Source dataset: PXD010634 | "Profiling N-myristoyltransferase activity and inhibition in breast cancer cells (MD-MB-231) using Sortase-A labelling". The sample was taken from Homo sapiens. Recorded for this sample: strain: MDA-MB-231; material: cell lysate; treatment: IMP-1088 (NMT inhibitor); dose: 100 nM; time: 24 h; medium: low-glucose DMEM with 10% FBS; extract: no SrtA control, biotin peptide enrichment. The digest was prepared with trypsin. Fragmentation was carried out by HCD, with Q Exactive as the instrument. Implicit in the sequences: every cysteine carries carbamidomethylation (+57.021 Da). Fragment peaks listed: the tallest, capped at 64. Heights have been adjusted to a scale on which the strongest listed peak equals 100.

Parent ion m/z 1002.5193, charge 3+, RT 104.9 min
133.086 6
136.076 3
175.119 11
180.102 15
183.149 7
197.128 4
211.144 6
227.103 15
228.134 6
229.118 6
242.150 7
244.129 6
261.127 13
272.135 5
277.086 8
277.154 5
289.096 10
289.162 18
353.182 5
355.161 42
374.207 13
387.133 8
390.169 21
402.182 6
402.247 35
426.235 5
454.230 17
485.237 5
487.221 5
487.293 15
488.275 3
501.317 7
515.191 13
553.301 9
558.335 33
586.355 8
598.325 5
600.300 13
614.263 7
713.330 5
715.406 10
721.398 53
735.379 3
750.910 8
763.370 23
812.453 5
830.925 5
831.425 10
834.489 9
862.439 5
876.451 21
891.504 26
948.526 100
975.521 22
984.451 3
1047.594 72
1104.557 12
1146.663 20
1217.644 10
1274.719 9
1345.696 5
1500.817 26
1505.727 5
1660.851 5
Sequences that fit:
1) LM[+15.9949]EPIYLVEIQCPEQVVGGIYGVLNR (firm)
Modified residues: oxidation on M2; Elemental formula: C135H217N33O40S2; Theoretical neutral mass: 3004.5402 Da; Matched intensity: 91%; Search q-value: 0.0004; Protein: Elongation factor 2 (EEF2, P13639); Residues: 740-765; Protein's organism: Homo sapiens; Neutral mass: 3004.536 Da; Residues whose order the peaks leave open: L1-M2, P13-E14
Matched peaks: imm(Y) (136.076); y1 (175.119); internal PI-CO (183.149); b2-CH4SO (197.128); internal PI (211.144); internal EP (227.103); internal QV (228.134); internal VE (229.118); internal IQ (242.150); b2 (261.127); y2-NH3 (272.135); internal M[+15.9949]E (277.086); internal IY (277.154); internal QC (289.096); y2 (289.162); internal PEQ (355.161); internal PIY (374.207); internal CPE (387.133); b3 (390.169); internal IQC (402.182); y3 (402.247); internal PEQV (454.230); b4 (487.221); internal PIYL (487.293); y4 (501.317); internal QCPE (515.191); internal PEQVV (553.301); y5 (558.335); b5 (600.300); internal PIYLVE (715.406); y6 (721.398); a6 (735.379); y14^2 (750.910); b6 (763.370); b7-CH4SO (812.453); y15^2 (830.925); y15^2 isotope (831.425); y7 (834.489); b7 (876.451); y8 (891.504); y9 (948.526); b8 (975.521); y10 (1047.594); b9 (1104.557); y11 (1146.663); b10 (1217.644); y12 (1274.719); b11 (1345.696); y14 (1500.817); b12 (1505.727); y15 (1660.851)